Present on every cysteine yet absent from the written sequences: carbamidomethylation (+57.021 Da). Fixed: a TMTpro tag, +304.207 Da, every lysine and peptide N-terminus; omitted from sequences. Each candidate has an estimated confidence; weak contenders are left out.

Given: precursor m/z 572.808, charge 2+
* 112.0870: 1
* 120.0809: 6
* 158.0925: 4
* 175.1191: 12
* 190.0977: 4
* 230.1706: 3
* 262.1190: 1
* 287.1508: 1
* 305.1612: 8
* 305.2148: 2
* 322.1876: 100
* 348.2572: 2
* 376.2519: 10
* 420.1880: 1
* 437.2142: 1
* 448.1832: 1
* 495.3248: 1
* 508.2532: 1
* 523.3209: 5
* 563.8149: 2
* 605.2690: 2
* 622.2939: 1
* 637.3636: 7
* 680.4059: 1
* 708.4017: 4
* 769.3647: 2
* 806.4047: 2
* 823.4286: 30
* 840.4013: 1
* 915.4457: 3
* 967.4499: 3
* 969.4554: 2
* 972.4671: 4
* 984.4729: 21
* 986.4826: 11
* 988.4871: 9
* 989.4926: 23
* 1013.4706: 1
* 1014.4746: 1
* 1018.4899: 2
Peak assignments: y1 +R at 175.12 | y2 +F at 322.19 | y3 +D at 437.21 | y4 +A at 508.25 | y5 +N at 622.29 | y6 +F at 769.36 | b1 +A at 376.25 | b2 +F at 523.32 | b3 +N at 637.36 | b4 +A at 708.40 | b5 +D at 823.43 | y1-17 at 158.09 | y2-17 at 305.16 | y3-17 at 420.19 | y5-17 at 605.27 | b5-17 at 806.40 | a1 at 348.26 | a2 at 495.32 | a4 at 680.41 | internal FN at 262.12 | internal FNAD at 448.18 | Imm-R-17 at 112.09 | Imm-F at 120.08 | cleaved tag at 305.21
Peptide: AFNADFR
Estimated confidence: confident, 99%
Molecular formula: C46[13C]7H78N12[15N]2O14; Monoisotopic mass: 1143.5997 Da; Bonds covered: 6 of 6; Neutral mass: 1143.601 Da; Residues whose order the peaks leave open: none

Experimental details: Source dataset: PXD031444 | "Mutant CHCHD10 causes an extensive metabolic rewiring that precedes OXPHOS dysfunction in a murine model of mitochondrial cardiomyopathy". Taxonomy: Mus musculus. Proteins were digested with trypsin. Instrument: Orbitrap Fusion Lumos, HCD.